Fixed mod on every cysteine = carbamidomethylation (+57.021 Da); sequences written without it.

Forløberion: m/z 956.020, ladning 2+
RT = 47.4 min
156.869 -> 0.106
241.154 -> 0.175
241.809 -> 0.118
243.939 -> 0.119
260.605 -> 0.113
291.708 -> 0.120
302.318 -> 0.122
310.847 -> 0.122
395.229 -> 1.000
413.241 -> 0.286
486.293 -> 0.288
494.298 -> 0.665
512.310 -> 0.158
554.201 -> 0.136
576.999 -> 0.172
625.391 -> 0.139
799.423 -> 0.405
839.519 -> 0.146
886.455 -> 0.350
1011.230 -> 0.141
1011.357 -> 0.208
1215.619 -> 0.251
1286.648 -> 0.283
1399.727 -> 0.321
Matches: {"[+26.0157]-ITATVIADTISPESPELK": "about even"}
Measured neutral mass: 1910.025 Da
Assignments:
395.229 b4-H2O
494.298 b5-H2O
799.423 y7
886.455 y8
1399.727 y13
486.293 y4
413.241 b4
1286.648 y12
1215.619 y11
241.154 b2
512.310 b5
625.391 b6

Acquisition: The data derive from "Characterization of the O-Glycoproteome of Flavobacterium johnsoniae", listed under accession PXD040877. organism=Flavobacterium johnsoniae UW101. Sample conditions: strain: UW101; extract: SDS-PAGE gel bands, trypsin digest. For digestion, trypsin was used. Instrument for these spectra: Orbitrap Fusion Lumos.